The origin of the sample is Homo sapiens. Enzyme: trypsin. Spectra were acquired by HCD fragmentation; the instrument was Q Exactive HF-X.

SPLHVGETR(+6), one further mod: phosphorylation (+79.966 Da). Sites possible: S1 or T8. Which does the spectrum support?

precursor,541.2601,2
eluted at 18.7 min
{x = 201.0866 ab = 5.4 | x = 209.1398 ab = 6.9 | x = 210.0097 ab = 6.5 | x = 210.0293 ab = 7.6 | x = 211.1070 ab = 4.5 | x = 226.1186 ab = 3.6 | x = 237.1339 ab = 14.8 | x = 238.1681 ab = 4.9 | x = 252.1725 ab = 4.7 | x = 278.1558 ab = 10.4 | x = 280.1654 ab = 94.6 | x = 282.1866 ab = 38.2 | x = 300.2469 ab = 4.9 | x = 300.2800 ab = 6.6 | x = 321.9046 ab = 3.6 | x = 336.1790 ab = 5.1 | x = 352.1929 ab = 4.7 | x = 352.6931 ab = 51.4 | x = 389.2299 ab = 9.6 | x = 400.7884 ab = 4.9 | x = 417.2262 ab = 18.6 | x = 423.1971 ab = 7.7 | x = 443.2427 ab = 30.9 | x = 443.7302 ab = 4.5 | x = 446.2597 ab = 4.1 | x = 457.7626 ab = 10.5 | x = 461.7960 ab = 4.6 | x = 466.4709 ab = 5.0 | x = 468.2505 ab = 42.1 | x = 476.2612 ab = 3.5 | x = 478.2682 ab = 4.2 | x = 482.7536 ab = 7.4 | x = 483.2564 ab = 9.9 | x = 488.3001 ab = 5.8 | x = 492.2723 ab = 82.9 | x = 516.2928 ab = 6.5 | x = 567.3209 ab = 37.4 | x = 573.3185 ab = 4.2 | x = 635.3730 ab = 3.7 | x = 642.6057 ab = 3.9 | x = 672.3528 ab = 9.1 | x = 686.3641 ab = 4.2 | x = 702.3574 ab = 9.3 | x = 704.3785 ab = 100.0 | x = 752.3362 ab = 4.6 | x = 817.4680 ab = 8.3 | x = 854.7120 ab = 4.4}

The signal assigned to y6++ at 352.6931, y4 at 468.2505 and y6 at 704.3785 is compatible with S1 and not with T8. It sits on S1: S(ph)PLHVGETR(+6).

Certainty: 0.99
Assigned peaks:
ion	m/z
internal HV-CO	209.1398
y4-NH3++	226.1186
internal HV	237.1339
b3-H3PO4	280.1654
y2	282.1866
y6++	352.6931
b4-H3PO4	417.2262
internal HVGE	423.1971
y8++	457.7626
y4	468.2505
p-H3PO4++	492.2723
b5-H3PO4	516.2928
y5	567.3209
b6-H3PO4	573.3185
y6-H2O	686.3641
b7-H3PO4	702.3574
y6	704.3785
y7	817.4680